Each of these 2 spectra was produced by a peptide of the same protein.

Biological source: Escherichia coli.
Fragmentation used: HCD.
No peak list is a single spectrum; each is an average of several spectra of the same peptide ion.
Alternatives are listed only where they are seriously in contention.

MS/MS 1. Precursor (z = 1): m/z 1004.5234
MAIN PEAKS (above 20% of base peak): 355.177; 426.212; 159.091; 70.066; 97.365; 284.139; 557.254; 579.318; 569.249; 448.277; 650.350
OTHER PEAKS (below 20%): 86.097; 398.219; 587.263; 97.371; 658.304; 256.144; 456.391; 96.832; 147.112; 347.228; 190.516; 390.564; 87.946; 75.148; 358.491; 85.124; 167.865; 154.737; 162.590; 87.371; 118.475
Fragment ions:
| m/z | ion |
|---|---|
| 147.112 | y1 +K |
| 347.228 | y3 +SL |
| 448.277 | y4 +T |
| 579.318 | y5 +M |
| 650.350 | y6 +A |
| 355.177 | b3 +APW |
| 426.212 | b4 +A |
| 557.254 | b5 +M |
| 658.304 | b6 +T |
| 398.219 | a4 |
| 256.144 | int(PW-CO) |
| 284.139 | int(PW) |
| 587.263 | int(PWAMT) |
| 70.066 | Imm-P |
| 86.097 | Imm-L/I |
| 159.091 | Imm-W |
Sequence: APWAMTSLK (secure)

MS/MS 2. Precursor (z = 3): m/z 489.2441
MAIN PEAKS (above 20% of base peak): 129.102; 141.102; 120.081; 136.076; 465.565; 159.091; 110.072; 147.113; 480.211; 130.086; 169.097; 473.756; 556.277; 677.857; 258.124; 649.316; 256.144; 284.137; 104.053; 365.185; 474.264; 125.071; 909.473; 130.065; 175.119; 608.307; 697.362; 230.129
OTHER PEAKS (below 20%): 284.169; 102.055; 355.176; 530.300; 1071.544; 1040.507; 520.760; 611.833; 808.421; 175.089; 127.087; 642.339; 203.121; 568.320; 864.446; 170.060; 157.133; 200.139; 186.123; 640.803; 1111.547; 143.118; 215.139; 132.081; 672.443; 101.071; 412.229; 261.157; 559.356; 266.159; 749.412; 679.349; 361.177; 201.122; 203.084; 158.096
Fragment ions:
| m/z | ion |
|---|---|
| 147.113 | y1 +K |
| 365.185 | y3 +SM |
| 480.211 | y4 +N[+0.9840] |
| 608.307 | y5 +K |
| 808.421 | y7 +SL |
| 909.473 | y8 +T |
| 1040.507 | y9 +M |
| 520.760 | y9^2 |
| 1111.547 | y10 +A |
| 556.277 | y10^2 |
| 649.316 | y11^2 +W |
| 465.565 | y12^3 +P |
| 169.097 | b2 +AP |
| 355.176 | b3 +W |
| 129.102 | y1-H2O |
| 130.086 | y1-NH3 |
| 640.803 | y11-NH3^2 |
| 141.102 | a2 |
| 104.053 | Imm-M |
| 159.091 | Imm-W |
Sequence: APWAMTSLKN[+0.9840]SMK (secure)

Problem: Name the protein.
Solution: Aminopeptidase N (pepN, P04825).

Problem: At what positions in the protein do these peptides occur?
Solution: APWAMTSLK (223-231), APWAMTSLKNSMK (223-235).

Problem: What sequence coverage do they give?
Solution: 13 of its 870 residues (1%).